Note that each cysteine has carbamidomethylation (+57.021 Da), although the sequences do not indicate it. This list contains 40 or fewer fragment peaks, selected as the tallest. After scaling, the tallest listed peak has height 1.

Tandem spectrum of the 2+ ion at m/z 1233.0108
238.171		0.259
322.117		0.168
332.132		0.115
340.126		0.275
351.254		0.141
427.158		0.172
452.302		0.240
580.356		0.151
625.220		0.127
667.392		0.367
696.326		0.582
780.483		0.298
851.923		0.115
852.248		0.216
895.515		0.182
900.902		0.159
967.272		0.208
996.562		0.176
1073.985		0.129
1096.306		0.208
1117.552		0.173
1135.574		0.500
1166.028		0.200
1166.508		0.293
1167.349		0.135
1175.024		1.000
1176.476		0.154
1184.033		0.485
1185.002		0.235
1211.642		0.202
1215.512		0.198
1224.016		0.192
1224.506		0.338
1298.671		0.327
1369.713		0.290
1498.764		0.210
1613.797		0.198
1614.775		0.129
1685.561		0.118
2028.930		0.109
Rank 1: DSHSS[Phospho]EEDEASSQTDLSQTISK[Label:2H(4)], 90% / DSHS[Phospho]SEEDEASSQTDLSQTISK[Label:2H(4)], 5%
Modifications: phosphorylation on S5 and a SILAC label on K22
Formula: C93H146[2H]4N27O49P
Calculated monoisotopic mass: 2464.0064 Da
Mass error: +0.2 ppm
Intensity explained: 61%
Bond coverage: 15 of 21
Organism: Homo sapiens
Stretches of unproven order: D1-H3, S5-E7, S12-Q13, S21-K22
Peak labels (top candidate):
mz,ion
1184.033,p-H3PO4++
667.392,y6+
1224.506,p-NH3++
1298.671,y12+
780.483,y7+
1166.508,y21-H2O++
1369.713,y13+
340.126,b3+
238.171,y2+
452.302,y4+
852.248,b7+
1498.764,y14+
1096.306,b9+
967.272,b8+
1211.642,y11+
1613.797,y15+
1224.016,p-H2O++
895.515,y8+
996.562,y9+
427.158,b4+
322.117,b3-H2O+
580.356,y5+
351.254,y3+
1167.349,b10+
625.220,b6-H3PO4+
1685.561,b15+

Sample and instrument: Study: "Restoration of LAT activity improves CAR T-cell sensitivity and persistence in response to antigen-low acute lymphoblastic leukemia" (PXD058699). The biological material was derived from Homo sapiens. Conditions of this sample: strain: Jurkat (CD22BBz CAR clone) co-incubated with NALM6; material: cells; time: 15 min co-incubation; extract: phosphopeptides (TiO2 and Fe-NTA enrichment); fraction: high pH fraction 5. Proteins were digested with trypsin. Fragmentation was carried out by HCD, with Q Exactive HF-X as the instrument.